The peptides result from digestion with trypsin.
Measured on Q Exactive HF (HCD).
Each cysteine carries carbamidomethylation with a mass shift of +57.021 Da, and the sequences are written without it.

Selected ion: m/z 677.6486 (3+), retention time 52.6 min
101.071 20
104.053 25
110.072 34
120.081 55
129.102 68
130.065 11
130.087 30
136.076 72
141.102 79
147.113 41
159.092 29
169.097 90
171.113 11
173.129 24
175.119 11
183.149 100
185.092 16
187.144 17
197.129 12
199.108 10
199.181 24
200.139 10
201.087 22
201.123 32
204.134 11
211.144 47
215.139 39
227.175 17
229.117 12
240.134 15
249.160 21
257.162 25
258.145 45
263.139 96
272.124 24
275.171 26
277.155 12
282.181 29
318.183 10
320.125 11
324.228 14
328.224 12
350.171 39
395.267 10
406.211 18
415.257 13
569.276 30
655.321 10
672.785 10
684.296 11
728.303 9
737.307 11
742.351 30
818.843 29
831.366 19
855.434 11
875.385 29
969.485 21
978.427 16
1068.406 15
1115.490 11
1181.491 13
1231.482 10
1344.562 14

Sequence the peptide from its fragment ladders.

Precursor m/z 677.6486, charge 3+, neutral mass 2029.924 Da.

y ions, from the C-terminus, starting at water plus a proton (19.018):
y1 147.113: +128.095 = K
y2 275.171: +128.058 = Q
y3 406.211: +131.040 = M
y4 569.276: +163.065 = Y
y5 684.296: +115.020 = D
y6 831.366: +147.070 = F
y7 978.427: +147.061 = F
y8 1115.490: +137.063 = H
y10 1344.562: +229.072 = possibly D + N
Remaining mass between the last y ion and MH+: 686.37 = a gap of unknown composition

Reading from the N-terminal end, the b series starts at a proton (1.007):
b2 169.097: +168.090 = possibly A + P
b3 282.181: +113.084 = L/I
b4 395.267: +113.086 = L/I

From b 395.267, y 1344.562 and the neutral mass: 292.11 = possibly E + Y

So far the sequence reads [168.090]LL[292.11][229.072]HFFDYMQK, with masses in place of the unread parts. Mass does not tell L from I, so L stands for either.

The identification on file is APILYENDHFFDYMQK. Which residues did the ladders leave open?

The gap of 168.090 is AP, calculated 168.090.
The gap of 292.11 is YE, calculated 292.106.
The gap of 229.072 is ND, calculated 229.070.
Its calculated mass is 2029.924 Da, and the precursor gives 2029.924.

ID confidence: confident
Annotated peaks:
101.071  immonium Q
104.053  immonium M
110.072  immonium H
120.081  immonium F
129.102  y1-H2O
130.087  y1-NH3
136.076  immonium Y
141.102  a2
147.113  y1
169.097  b2
183.149  int(PI-CO)
199.181  int(IL-CO)
211.144  int(PI)
227.175  int(IL)
249.160  int(LY-CO)
257.162  y2-H2O
258.145  y2-NH3
275.171  y2
277.155  int(LY)
282.181  b3
324.228  int(PIL)
395.267  b4
406.211  y3
569.276  y4
672.785  y10++
684.296  y5
728.303  y11-H2O++
737.307  y11++
818.843  y12++
831.366  y6
875.385  y13++
978.427  y7
1115.490  y8
1344.562  y10